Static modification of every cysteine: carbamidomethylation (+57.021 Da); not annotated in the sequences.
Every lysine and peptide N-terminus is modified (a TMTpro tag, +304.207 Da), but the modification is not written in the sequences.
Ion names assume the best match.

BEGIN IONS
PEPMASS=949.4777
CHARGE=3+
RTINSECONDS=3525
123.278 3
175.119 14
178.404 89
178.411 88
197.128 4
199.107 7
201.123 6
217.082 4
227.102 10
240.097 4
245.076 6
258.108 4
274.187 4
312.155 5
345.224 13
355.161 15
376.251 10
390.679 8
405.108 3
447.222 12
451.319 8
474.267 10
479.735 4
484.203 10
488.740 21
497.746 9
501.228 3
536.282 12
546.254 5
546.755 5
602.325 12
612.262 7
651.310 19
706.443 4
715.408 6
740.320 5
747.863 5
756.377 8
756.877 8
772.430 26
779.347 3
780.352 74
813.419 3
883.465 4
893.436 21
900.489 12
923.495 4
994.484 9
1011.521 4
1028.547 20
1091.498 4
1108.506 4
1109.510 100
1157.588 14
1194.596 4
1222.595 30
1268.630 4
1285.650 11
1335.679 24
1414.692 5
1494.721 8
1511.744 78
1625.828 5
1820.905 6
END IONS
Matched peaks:
175.119 → y1
199.107 → int(PE-CO)
217.082 → int(TD)
227.102 → int(PE)
240.097 → int(EQ-H2O)
245.076 → int(DE)
258.108 → int(EQ)
274.187 → y2
345.224 → y3
355.161 → int(PEQ)
376.251 → b1
405.108 → int(CDE)
474.267 → y4
484.203 → int(PEQE)
536.282 → b2
602.325 → y5
612.262 → int(PEQEQ)
651.310 → b3
715.408 → y6
740.320 → int(PEQEQQ)
747.863 → y13-NH3++
756.377 → y13++
756.877 → y13++ isotope
772.430 → y7
780.352 → b4
883.465 → y8-NH3
893.436 → b5
900.489 → y8
994.484 → b6
1011.521 → y9-NH3
1028.547 → y9
1091.498 → b7-H2O
1109.510 → b7
1157.588 → y10
1194.596 → a8
1222.595 → b8
1268.630 → y11-NH3
1285.650 → y11
1335.679 → b9
1414.692 → y12
1494.721 → y13-NH3
1511.744 → y13
Top candidate: ACDELTDILPEQEQQGLQEAVR
Certainty: 99%
Modifications: only the fixed ones | Formula: C113[13C]7H197N31[15N]2O44S | Calculated monoisotopic mass: 2845.4088 Da | Intensity explained: 68% | Protein: Nesprin-1 (SYNE1, Q8NF91) | Neutral mass: 2845.411 Da

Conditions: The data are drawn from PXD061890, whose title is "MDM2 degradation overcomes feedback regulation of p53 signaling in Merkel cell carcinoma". The biological material was derived from Homo sapiens. Proteolysis was carried out with trypsin. Instrument: Orbitrap Fusion Lumos (fragmentation by HCD).